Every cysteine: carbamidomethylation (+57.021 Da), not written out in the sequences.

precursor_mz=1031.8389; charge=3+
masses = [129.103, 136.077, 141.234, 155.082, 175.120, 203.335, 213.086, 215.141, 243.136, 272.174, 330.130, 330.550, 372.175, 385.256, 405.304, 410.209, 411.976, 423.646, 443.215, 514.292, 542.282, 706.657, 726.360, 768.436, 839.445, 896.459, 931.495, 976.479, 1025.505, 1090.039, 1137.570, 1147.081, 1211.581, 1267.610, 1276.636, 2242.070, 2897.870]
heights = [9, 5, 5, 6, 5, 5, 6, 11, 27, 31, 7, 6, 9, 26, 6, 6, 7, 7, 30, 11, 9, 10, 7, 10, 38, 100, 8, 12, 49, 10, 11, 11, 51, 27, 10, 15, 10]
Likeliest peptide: LEEAVQMLVEGKEEGPAAWEGPNQDLPR with an M+1 precursor [high]
Elemental formula: C134H210N36O46S; Intensity explained: 75%; Source protein: CUE domain-containing protein 2 (CUEDC2, Q9H467); Protein positions: 175-202; Precursor neutral mass: 3092.495 Da (M+1 peak); Residues whose order the peaks leave open: L1-E2, Q6-L8, V9-A18, P22-D25
Explained peaks: int GP (155.082); y1 (175.120); a2 (215.141); b2 (243.136); y2 (272.174); int EEA (330.130); b3 (372.175); y3 (385.256); b4 (443.215); a5 (514.292); b5 (542.282); y7 (839.445); y8 (896.459); y9 (1025.505); y20++ (1090.039); y21-H2O++ (1137.570); y10 (1211.581); y23-NH3++ (1267.610)

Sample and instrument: Sample from Homo sapiens. Fragmentation by HCD.